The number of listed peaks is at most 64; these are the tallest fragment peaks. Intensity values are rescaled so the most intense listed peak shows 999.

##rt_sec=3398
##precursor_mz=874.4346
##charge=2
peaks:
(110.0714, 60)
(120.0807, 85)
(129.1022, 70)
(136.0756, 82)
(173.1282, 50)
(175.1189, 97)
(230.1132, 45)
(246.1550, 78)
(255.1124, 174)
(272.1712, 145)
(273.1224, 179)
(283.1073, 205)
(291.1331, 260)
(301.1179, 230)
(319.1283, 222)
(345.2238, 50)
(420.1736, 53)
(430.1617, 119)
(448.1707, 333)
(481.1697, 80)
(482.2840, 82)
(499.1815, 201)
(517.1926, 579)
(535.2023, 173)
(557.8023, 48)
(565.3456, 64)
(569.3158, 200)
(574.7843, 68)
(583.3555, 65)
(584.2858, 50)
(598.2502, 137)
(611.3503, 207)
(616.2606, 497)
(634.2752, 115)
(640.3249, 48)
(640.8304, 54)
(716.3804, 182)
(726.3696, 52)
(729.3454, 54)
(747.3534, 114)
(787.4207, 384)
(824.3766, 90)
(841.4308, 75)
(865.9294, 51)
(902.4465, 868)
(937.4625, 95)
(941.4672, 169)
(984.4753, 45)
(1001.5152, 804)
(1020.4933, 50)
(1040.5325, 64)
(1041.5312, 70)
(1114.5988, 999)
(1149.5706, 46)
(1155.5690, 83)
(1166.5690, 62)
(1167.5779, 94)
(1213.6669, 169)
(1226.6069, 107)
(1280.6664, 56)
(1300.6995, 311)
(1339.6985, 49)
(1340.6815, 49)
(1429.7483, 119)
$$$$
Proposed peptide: (+42.01)-EFESVLVDAFSHVAR (0.99)
Modified residues: acetylation on the N-terminus
Precursor error: -1.7 ppm
Matched intensity: 70%
Bonds covered: 13 of 14
Protein: Regulation of nuclear pre-mRNA domain-containing protein 1B (RPRD1B, Q9NQG5)
Protein positions: 80-94
Organism: Homo sapiens
Neutral mass: 1746.855 Da
Order taken from the database: E1-F2
Peak assignments:
- H immonium, 110.0714
- F immonium, 120.0807
- y1, 175.1189
- y2, 246.1550
- a2, 291.1331
- b2-H2O, 301.1179
- b2, 319.1283
- y3, 345.2238
- a3, 420.1736
- b3-H2O, 430.1617
- b3, 448.1707
- y4, 482.2840
- b4-H2O, 517.1926
- b4, 535.2023
- y10^2, 557.8023
- y5, 569.3158
- b5-H2O, 616.2606
- b5, 634.2752
- y6, 716.3804
- b6-H2O, 729.3454
- b6, 747.3534
- y7, 787.4207
- p-NH3^2, 865.9294
- y8, 902.4465
- y9, 1001.5152
- y10, 1114.5988
- y11, 1213.6669
- y12, 1300.6995
- y13, 1429.7483

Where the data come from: Organism of origin: Homo sapiens. The enzyme used for digestion was trypsin. These are HCD spectra.